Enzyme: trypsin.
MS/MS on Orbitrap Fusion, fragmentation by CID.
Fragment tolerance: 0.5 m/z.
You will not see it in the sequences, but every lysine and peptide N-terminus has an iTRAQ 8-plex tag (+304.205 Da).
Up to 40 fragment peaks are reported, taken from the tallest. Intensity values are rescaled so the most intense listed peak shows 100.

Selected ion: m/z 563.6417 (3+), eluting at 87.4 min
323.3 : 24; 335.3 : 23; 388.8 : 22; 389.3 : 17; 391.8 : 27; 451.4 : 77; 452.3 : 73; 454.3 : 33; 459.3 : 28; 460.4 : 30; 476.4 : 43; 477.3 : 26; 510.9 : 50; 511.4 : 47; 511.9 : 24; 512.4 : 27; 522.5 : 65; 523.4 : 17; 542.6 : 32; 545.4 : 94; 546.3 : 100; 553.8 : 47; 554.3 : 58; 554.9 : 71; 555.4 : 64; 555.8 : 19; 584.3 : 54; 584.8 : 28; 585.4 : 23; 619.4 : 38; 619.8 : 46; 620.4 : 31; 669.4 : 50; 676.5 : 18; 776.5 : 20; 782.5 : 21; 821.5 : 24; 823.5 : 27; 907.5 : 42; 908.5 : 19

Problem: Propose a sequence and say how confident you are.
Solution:
1) M[Oxidation]PNLMLM[Oxidation]AK 0.99

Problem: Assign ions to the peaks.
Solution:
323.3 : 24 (unknown); 335.3 : 23 (y(3)^2); 388.8 : 22 (b(4)^2); 389.3 : 17 (unknown); 391.8 : 27 (y(4)^2); 451.4 : 77 (y(1)); 452.3 : 73 (unknown); 454.3 : 33 (b(5)^2); 459.3 : 28 (unknown); 460.4 : 30 (unknown); 476.4 : 43 (unknown); 477.3 : 26 (unknown); 510.9 : 50 (b(6)^2); 511.4 : 47 (unknown); 511.9 : 24 (unknown); 512.4 : 27 (unknown); 522.5 : 65 (y(2)); 523.4 : 17 (y(2) iso1); 542.6 : 32 (unknown); 545.4 : 94 (unknown); 546.3 : 100 (unknown); 553.8 : 47 (unknown); 554.3 : 58 (unknown); 554.9 : 71 (unknown); 555.4 : 64 (unknown); 555.8 : 19 (unknown); 584.3 : 54 (b(7)^2); 584.8 : 28 (unknown); 585.4 : 23 (unknown); 619.4 : 38 (y(8)^2); 619.8 : 46 (unknown); 620.4 : 31 (unknown); 669.4 : 50 (y(3)); 676.5 : 18 (unknown); 776.5 : 20 (b(4)); 782.5 : 21 (y(4)); 821.5 : 24 (unknown); 823.5 : 27 (unknown); 907.5 : 42 (b(5)); 908.5 : 19 (b(5) iso1)

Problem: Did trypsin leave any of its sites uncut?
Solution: Missed cleavages: none.

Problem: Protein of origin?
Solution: Phosphatidylinositol 4,5-bisphosphate 3-kinase catalytic subunit alpha isoform (Pik3ca, P42337), residues 282 to 290.

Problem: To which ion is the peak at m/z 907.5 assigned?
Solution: m/z 907.5 is identified as b(5), representing the first 5 residues (MPNLM), charge 1+.